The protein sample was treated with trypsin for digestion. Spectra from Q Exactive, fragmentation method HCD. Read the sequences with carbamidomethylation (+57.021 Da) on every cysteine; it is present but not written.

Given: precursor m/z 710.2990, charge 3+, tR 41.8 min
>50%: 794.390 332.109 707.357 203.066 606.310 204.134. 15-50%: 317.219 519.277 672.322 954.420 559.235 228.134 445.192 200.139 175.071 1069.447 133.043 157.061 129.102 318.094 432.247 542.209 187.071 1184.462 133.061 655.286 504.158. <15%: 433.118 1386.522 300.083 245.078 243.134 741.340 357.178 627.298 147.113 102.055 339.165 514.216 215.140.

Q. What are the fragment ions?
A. 147.113: y1+ | 204.134: y2+ | 317.219: y3+ | 432.247: y4+ | 519.277: y5+ | 606.310: y6+ | 707.357: y7+ | 794.390: y8+ | 954.420: y9+ | 1069.447: y10+ | 1386.522: y13+ | 203.066: b2+ | 332.109: b3+ | 445.192: b4+ | 559.235: b5+ | 672.322: b6+ | 129.102: y1-H2O+ | 542.209: b5-NH3+ | 175.071: a2+ | 187.071: internal-AD | 200.139: internal-LN-CO | 215.140: internal-EL-CO | 228.134: internal-LN | 243.134: internal-EL | 245.078: internal-DE | 300.083: internal-DSD-H2O | 318.094: internal-DSD | 339.165: internal-ELN-H2O | 357.178: internal-ELN | 433.118: internal-DSDD | 102.055: E immonium | 133.043: C(cam) immonium

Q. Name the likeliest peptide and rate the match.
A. SDELNIADSDDCSTSSDLGK (0.99)

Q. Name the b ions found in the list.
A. b2, b3, b4, b5 and b6.

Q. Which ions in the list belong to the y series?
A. y1, y2, y3, y4, y5, y6, y7, y8, y9, y10 and y13.